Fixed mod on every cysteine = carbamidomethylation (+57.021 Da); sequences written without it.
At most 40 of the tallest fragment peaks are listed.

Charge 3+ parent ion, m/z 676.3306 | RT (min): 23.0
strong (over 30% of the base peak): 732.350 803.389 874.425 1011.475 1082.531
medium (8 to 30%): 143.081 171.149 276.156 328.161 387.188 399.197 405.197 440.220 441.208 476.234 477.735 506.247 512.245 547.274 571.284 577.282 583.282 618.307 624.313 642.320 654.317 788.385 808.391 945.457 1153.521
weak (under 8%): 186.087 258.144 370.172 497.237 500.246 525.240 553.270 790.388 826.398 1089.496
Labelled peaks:
* 732.350 = y8+
* 803.389 = y9+
* 1082.531 = b15+
* 874.425 = y10+
* 1011.475 = b14+
* 642.320 = b9+
* 945.457 = y11+
* 441.208 = int. PSAGGA
* 476.234 = y4+
* 571.284 = b8+
* 547.274 = y5+
* 624.313 = b9-H2O+
* 387.188 = y3-H2O+
* 618.307 = y6+
* 143.081 = int. AA
* 276.156 = y2+
* 405.197 = y3+
* 808.391 = b11-H2O+
* 553.270 = b8-H2O+
* 370.172 = int. PSAGG
* 186.087 = int. GGA
* 826.398 = b11+
* 500.246 = b7+
* 258.144 = y2-H2O+
ID: VGSGGAAAAPSAGGAAAAGGAAAEEK, 0.99
Modifications: none | Precursor error: -0.8 ppm | Explained intensity: 73% | Bond coverage: 14 of 25 | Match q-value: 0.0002 | Protein's organism: Sordaria macrospora | Measured neutral mass: 2025.970 Da | Cleavage: one end was not made by the enzyme

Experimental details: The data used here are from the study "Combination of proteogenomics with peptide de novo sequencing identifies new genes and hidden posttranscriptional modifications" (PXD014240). Taxonomy: Sordaria macrospora. Recorded for this sample: strain: R19027 (wild type); genotype: wild type; genome: PRJNA391581; material: mycelium; time: 7 days; medium: BMM liquid medium; method: trypsin digestion, pH 8. Enzyme used for proteolysis: trypsin.